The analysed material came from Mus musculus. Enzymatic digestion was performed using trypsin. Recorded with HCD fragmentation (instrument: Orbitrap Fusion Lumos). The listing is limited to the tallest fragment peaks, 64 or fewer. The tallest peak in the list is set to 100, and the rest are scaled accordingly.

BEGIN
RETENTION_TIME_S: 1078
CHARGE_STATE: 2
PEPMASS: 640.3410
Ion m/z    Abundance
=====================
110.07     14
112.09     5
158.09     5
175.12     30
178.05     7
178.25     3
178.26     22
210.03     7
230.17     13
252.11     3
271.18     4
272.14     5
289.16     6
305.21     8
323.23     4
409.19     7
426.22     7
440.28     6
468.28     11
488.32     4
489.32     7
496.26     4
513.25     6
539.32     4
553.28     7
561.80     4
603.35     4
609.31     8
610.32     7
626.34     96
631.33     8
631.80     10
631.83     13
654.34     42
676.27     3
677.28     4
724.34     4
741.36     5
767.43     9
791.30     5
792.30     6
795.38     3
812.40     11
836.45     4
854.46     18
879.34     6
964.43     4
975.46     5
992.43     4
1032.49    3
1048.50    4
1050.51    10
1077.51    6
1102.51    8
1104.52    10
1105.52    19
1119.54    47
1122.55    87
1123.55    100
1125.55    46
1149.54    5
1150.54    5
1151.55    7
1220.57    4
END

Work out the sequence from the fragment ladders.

The precursor m/z of 640.3410 at charge 2+ translates to a neutral mass of 1278.667 Da.

y ions: C-terminus first, starting mass water plus a proton (19.018):
y1 175.12: +156.10 = R
y2 289.16: +114.04 = N
y3 426.22: +137.06 = H
y4 513.25: +87.03 = S
y5 626.34: +113.09 = L/I
y6 741.36: +115.02 = D
y7 812.40: +71.04 = A
MH+ - last y ion: 467.27 = Y with the terminal +304.21

Here is the b series, read from the N-terminus and starting from a proton (1.007):
b1 468.28: +467.27 = Y with the terminal +304.21
b2 539.32: +71.04 = A
b3 654.34: +115.02 = D
b4 767.43: +113.09 = L/I
b5 854.46: +87.03 = S
The last b ion falls 407.20 short of MH+ minus water, which corresponds to a gap, not read here

The peptide [TMTpro]-YADLSHNR is the match, with a theoretical mass of 1278.664 Da. The masses do not tell L from I, so that choice is not read from the ladders.

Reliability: 99%
Fragment assignments:
m/z 110.07: imm(H)
m/z 112.09: imm(R-NH3)
m/z 158.09: y1-NH3
m/z 175.12: y1
m/z 272.14: y2-NH3
m/z 289.16: y2
m/z 305.21: tag ion
m/z 409.19: y3-NH3
m/z 426.22: y3
m/z 440.28: a1
m/z 468.28: b1
m/z 496.26: b6^2+
m/z 513.25: y4
m/z 539.32: b2
m/z 553.28: b7^2+
m/z 609.31: y5-NH3
m/z 626.34: y5
m/z 631.33: precursor-H2O^2+
m/z 654.34: b3
m/z 724.34: y6-NH3
m/z 741.36: y6
m/z 767.43: b4
m/z 795.38: y7-NH3
m/z 812.40: y7
m/z 836.45: b5-H2O
m/z 854.46: b5